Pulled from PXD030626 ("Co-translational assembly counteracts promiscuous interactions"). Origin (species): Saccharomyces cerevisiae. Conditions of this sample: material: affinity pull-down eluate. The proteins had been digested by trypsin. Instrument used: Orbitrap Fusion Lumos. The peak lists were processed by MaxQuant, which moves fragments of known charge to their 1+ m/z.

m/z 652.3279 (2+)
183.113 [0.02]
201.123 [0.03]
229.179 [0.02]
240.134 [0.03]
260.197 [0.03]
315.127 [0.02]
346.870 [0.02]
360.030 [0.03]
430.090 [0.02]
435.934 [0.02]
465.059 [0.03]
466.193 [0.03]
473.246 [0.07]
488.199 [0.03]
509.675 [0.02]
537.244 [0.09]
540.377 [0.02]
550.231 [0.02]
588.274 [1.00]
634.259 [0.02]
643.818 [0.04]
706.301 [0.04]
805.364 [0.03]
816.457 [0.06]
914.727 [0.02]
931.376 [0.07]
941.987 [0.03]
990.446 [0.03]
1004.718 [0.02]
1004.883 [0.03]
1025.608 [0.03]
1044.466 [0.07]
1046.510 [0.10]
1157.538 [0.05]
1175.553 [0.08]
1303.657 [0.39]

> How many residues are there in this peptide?
Number of residues: 12.

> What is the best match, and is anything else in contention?
KEDDASGNNLLK, confident

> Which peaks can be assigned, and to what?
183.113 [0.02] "unassigned"
201.123 [0.03] "unassigned"
229.179 [0.02] "unassigned"
240.134 [0.03] "b2-H2O"
260.197 [0.03] "y2"
315.127 [0.02] "b6-NH3++"
346.870 [0.02] "unassigned"
360.030 [0.03] "unassigned"
430.090 [0.02] "unassigned"
435.934 [0.02] "unassigned"
465.059 [0.03] "unassigned"
466.193 [0.03] "b9++"
473.246 [0.07] "unassigned"
488.199 [0.03] "b4"
509.675 [0.02] "unassigned"
537.244 [0.09] "unassigned"
540.377 [0.02] "unassigned"
550.231 [0.02] "unassigned"
588.274 [1.00] "unassigned"
634.259 [0.02] "unassigned"
643.818 [0.04] "precursor-NH3++"
706.301 [0.04] "unassigned"
805.364 [0.03] "unassigned"
816.457 [0.06] "y8"
914.727 [0.02] "unassigned"
931.376 [0.07] "b9"
941.987 [0.03] "unassigned"
990.446 [0.03] "unassigned"
1004.718 [0.02] "unassigned"
1004.883 [0.03] "unassigned"
1025.608 [0.03] "unassigned"
1044.466 [0.07] "b10"
1046.510 [0.10] "y10"
1157.538 [0.05] "b11"
1175.553 [0.08] "y11"
1303.657 [0.39] "precursor"

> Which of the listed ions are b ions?
b4, b9, b10 and b11.

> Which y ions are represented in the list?
y2, y8, y10 and y11.